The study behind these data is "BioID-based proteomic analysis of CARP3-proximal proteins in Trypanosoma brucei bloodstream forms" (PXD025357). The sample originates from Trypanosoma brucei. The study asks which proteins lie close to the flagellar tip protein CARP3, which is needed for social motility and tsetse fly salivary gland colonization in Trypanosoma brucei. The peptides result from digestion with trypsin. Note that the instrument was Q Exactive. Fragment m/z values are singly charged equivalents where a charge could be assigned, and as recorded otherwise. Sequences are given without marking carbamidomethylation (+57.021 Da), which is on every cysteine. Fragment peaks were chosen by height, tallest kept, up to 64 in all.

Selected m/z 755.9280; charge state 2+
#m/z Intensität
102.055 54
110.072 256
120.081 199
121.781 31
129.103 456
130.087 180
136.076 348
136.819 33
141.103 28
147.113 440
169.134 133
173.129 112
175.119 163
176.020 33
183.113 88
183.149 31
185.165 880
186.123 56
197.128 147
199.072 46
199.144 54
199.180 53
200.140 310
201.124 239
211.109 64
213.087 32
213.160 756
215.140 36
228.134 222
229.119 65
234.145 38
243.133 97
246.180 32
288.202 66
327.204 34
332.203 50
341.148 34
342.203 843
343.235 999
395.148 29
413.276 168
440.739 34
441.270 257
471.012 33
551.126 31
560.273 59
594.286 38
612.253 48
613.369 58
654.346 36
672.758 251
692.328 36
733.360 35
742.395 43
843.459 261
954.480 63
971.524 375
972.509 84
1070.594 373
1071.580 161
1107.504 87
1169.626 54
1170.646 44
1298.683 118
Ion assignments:
147.11	y1+
246.18	y2+
343.24	y3+
613.37	y6+
843.46	y8+
971.52	y9+
1070.59	y10+
1298.68	y12+
213.16	b2+
342.20	b3+
441.27	b4+
129.10	y1-H2O+
130.09	y1-NH3+
954.48	y9-NH3+
185.17	a2+
413.28	a4+
169.13	internal-VP-CO
197.13	internal-VP
199.14	internal-VV
200.14	internal-VQ-CO
201.12	internal-EV-CO
211.11	internal-EV-H2O
215.14	internal-LE-CO
228.13	internal-VQ
229.12	internal-EV
243.13	internal-LE
327.20	internal-VVQ
102.06	imm(E)
Suggested sequence: VLEVVQTENGVPVK - near certain, 99%
Modified residues: none; Theoretical neutral mass: 1509.8403 Da; Error: +0.8 ppm; Intensity explained: 73%; Cleavages seen: 9 of 13; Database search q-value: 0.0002; Source protein: Coatomer subunit delta (Tb08.5H5.420, Q57UJ7); Protein positions: 503-516; Taxon: Trypanosoma brucei; Precursor neutral mass: 1509.841 Da; Residues the ladder does not order: V1-L2, T7-E8, N9-V11